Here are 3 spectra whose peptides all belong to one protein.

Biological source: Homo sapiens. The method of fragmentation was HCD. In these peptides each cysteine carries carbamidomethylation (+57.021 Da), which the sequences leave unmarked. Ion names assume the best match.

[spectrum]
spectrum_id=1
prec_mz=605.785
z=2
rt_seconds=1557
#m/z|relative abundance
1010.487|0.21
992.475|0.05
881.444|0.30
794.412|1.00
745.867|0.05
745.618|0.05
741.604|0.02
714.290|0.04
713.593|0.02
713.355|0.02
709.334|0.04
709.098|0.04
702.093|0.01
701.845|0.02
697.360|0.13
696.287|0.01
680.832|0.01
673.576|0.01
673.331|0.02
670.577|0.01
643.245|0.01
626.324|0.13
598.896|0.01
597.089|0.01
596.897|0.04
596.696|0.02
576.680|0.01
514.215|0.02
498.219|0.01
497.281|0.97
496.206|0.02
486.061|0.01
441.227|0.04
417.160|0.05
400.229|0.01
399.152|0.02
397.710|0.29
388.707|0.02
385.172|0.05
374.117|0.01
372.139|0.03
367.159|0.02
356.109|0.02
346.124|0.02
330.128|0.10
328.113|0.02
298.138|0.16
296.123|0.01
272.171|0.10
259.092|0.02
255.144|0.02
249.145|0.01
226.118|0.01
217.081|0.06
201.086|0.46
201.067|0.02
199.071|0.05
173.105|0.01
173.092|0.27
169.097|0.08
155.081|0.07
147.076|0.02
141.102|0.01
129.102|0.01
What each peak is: 272.171 is y2+ +PR, 400.229 is y4+ +GA, 497.281 is y5+ +P, 626.324 is y6+ +E, 697.360 is y7+ +A, 794.412 is y8+ +P, 397.710 is y8++, 881.444 is y9+ +S, 441.227 is y9++, 1010.487 is y10+ +E, 201.086 is b2+ +AE, 330.128 is b3+ +E, 417.160 is b4+ +S, 514.215 is b5+ +P, 714.290 is b7+ +AE, 255.144 is y2-NH3+, 388.707 is y8-H2O++, 992.475 is y10-H2O+, 399.152 is b4-H2O+, 496.206 is b5-H2O+, 696.287 is b7-H2O+, 173.092 is a2+, 141.102 is int PA-CO, 155.081 is int PG, 169.097 is int PA, 199.071 is int ES-H2O, 217.081 is int ES, 226.118 is int PGA, 259.092 is int EE, 298.138 is int PAE, 328.113 is int EES-H2O, 346.124 is int EES, 385.172 is int ESPA
Proposed peptide: AEESPAEPGAPR
Probability: 99%

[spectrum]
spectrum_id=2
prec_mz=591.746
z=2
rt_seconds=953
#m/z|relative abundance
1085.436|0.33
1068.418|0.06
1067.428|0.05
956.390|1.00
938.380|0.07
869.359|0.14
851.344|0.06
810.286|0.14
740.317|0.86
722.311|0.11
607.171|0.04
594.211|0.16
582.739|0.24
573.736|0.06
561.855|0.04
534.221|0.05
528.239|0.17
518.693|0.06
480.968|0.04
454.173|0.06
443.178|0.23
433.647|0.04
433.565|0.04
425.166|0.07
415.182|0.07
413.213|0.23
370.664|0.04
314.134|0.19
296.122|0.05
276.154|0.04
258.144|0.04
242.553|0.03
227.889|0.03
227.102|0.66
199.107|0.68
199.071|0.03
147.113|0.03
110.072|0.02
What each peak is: 147.113 is y1+ +K, 276.154 is y2+ +E, 413.213 is y3+ +H, 528.239 is y4+ +D, 740.317 is y6+ +PD, 370.664 is y6++, 869.359 is y7+ +E, 956.390 is y8+ +S, 1085.436 is y9+ +E, 227.102 is b2+ +PE, 314.134 is b3+ +S, 443.178 is b4+ +E, 454.173 is b8++, 518.693 is b9++ +E, 258.144 is y2-H2O+, 722.311 is y6-H2O+, 851.344 is y7-H2O+, 938.380 is y8-H2O+, 1067.428 is y9-H2O+, 1068.418 is y9-NH3+, 534.221 is y9-H2O++, 296.122 is b3-H2O+, 425.166 is b4-H2O+, 199.107 is a2+, 415.182 is a4+, 582.739 is precursor-H2O++, 594.211 is int PDDHE, 110.072 is immonium H
Proposed peptide: PESEPDDHEK
Probability: 99%

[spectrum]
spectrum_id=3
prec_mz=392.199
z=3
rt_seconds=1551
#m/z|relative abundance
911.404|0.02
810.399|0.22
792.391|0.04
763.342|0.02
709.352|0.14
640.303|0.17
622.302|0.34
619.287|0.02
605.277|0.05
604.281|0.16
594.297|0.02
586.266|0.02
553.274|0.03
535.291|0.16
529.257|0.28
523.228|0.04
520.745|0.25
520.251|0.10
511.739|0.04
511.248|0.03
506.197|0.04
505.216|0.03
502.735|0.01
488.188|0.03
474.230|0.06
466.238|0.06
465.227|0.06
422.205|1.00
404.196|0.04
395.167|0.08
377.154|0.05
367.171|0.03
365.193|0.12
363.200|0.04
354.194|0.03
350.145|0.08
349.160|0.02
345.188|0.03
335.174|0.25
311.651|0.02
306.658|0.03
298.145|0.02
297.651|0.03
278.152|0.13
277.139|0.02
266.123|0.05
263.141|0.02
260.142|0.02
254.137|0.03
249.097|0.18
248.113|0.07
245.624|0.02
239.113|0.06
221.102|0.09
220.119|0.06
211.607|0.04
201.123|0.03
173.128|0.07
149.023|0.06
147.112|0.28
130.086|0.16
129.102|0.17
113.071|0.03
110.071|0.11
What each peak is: 147.112 is y1+ +K, 278.152 is y2+ +M, 335.174 is y3+ +G, 422.205 is y4+ +S, 211.607 is y4++, 535.291 is y5+ +I, 709.352 is y7+ +SS, 810.399 is y8+ +T, 474.230 is y9++ +H, 365.193 is b3+ +VQH, 466.238 is b4+ +T, 553.274 is b5+ +S, 277.139 is b5++, 640.303 is b6+ +S, 129.102 is y1-H2O+, 130.086 is y1-NH3+, 260.142 is y2-H2O+, 404.196 is y4-H2O+, 792.391 is y8-H2O+, 465.227 is y9-H2O++, 529.257 is y10-H2O++, 311.651 is b6-H2O++, 173.128 is int SI-CO, 201.123 is int SI, 221.102 is int HT-H2O, 239.113 is int HT, 266.123 is int QH, 349.160 is int QHT-H2O, 367.171 is int QHT, 110.071 is immonium H
Proposed peptide: VQHTSSISGMK
Probability: 99%

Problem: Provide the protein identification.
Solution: Intron Large complex component GCFC2 (GCFC2, P16383).

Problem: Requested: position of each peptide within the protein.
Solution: AEESPAEPGAPR (22-33), VQHTSSISGMK (161-171), PESEPDDHEK (178-187).

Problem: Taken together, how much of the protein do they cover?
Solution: That is 33 of 781 residues, so 4%.